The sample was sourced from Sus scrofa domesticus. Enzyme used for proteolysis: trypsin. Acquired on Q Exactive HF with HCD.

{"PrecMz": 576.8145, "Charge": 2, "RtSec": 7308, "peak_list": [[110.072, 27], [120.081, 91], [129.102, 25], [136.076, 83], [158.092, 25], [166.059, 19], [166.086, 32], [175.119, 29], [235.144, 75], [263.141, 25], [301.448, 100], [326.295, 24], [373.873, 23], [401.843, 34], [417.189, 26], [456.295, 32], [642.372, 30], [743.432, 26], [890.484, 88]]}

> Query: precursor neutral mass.
Neutral mass: 1151.614 Da; formula: (m/z − 1.00728) × 2.

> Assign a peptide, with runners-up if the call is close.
{"VYFTWLAPR": 0.99}

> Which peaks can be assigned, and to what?
- y1, 175.119
- y4, 456.295
- y5, 642.372
- y6, 743.432
- y7, 890.484
- b2, 263.141
- y1-NH3, 158.092
- a2, 235.144
- imm. F, 120.081
- imm. Y, 136.076

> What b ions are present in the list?
b2.

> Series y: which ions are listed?
y1, y4, y5, y6 and y7.

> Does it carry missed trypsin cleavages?
No, none.